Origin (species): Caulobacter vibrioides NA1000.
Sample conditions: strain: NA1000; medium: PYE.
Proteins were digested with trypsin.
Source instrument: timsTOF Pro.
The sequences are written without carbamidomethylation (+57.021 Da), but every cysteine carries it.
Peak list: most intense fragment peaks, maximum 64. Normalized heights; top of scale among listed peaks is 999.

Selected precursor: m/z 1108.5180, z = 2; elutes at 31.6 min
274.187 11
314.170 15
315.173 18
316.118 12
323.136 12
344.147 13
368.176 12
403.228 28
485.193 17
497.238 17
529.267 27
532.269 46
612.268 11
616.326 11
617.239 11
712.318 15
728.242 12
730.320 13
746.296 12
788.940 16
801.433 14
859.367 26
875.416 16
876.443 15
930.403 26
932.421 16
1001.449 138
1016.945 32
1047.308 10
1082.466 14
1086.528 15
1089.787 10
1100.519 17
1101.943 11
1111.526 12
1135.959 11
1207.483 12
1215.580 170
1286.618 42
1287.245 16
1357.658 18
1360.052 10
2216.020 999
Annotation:
274.187,y2 +VR
403.228,y3 +E
532.269,y4 +E
1215.580,y10
1286.618,y11 +A
1357.658,y12 +A
314.170,b3 +IAE
730.320,b7
859.367,b8 +E
930.403,b9 +A
1001.449,b10 +A
1100.519,y9-H2O
712.318,b7-H2O
2216.020,precursor
344.147,internal EVD
Call: IAEVDSDEAAPDQTELEEVR
ID confidence: 90%
Mods: none
Formula: C91H146N24O40
Intensity explained: 80%
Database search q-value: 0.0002
Organism: Caulobacter vibrioides
Neutral mass: 2215.021 Da
Cleavage: one end was not made by the enzyme
Order not shown by the fragments: I1-E3, V4-D7, P11-L16, V19-R20